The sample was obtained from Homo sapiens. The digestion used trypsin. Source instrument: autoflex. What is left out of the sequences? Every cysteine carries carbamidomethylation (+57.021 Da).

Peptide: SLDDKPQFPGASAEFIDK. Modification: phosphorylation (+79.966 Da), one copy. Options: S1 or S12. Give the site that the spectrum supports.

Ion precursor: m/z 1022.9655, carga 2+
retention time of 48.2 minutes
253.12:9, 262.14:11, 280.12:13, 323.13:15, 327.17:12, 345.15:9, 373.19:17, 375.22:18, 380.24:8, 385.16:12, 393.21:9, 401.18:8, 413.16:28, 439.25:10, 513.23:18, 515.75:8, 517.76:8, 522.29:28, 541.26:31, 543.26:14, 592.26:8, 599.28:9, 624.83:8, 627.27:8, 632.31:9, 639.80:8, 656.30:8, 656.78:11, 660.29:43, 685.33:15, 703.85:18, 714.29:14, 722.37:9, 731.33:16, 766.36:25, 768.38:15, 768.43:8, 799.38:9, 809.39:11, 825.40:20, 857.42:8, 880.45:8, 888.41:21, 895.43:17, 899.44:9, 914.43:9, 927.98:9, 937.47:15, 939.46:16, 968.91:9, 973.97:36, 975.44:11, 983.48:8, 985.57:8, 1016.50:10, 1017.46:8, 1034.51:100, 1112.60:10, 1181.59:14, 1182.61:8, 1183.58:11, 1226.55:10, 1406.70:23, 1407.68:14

The residue carrying it is S1: S[+79.9663]LDDKPQFPGASAEFIDK. The modification must be on S1, not on S12, to fit y15(2+) at 825.40, y10 at 1034.51 and y13 at 1406.70.

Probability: 99%
Assignments: 262.14 = y2 | 375.22 = y3 | 522.29 = y4 | 722.37 = y6 | 809.39 = y7 | 880.45 = y8 | 937.47 = y9 | 1034.51 = y10 | 517.76 = y10(2+) | 1181.59 = y11 | 1406.70 = y13 | 703.85 = y13(2+) | 825.40 = y15(2+) | 939.46 = y17(2+) | 1016.50 = y10-H2O | 413.16 = b4-H3PO4 | 541.26 = b5-H3PO4 | 766.36 = b7-H3PO4 | 973.97 = precursor-H3PO4(2+) | 373.19 = int PQF | 513.23 = int PGASAE